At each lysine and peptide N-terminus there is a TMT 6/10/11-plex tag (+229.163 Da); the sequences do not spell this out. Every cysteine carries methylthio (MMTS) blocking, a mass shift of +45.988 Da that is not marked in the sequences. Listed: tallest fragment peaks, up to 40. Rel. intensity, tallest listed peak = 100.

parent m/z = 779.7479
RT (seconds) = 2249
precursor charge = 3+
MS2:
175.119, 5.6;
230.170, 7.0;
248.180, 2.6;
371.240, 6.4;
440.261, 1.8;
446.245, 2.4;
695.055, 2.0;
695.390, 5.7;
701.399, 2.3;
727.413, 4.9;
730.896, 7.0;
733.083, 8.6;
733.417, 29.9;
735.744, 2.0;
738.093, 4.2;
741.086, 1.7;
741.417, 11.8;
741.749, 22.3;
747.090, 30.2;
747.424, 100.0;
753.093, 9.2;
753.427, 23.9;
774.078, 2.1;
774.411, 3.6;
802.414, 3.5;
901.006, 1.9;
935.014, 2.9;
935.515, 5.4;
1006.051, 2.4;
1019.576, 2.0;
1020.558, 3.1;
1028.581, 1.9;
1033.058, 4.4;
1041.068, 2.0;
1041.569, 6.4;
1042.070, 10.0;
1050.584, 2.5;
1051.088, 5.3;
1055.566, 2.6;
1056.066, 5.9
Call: SELNEIKENQRS[+79.9663]PVR
Estimated probability: 90%
Modifications: phosphorylation on S12 | Chemical formula: C90[13C]8H168N27[15N]2O34P | Theoretical neutral mass: 2336.2255 Da | Precursor mass error: -1.6 ppm | Cleavages seen: 5 of 14 | Protein match: Peptidyl-prolyl cis-trans isomerase G (Ppig, A2AR02) | Protein positions: 384-398 | Stretches of unproven order: S1-E2, L3-E5, I6-E8, N9-S12, P13-V14
Peak labels:
ion	m/z
p-H3PO4+++	747.090
tag ion	230.170
y3	371.240
y1	175.119
b12-H3PO4++ isotope	935.515
p-NH3+++ isotope	774.411
b5	802.414
b12-H3PO4++	935.014
b2	446.245
b8++	701.399
p-NH3+++	774.078
y4-H3PO4	440.261

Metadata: Organism: Mus musculus. Sample conditions: strain: C57BL/6J; material: quadriceps muscle; extract: TiO2 phosphopeptide enrichment (acetyl-lysine flow-through); sex: female; mixed groups: young, aged, aged + Corylin, pooled reference. Digestion enzyme: trypsin. Source instrument: Orbitrap Fusion Lumos.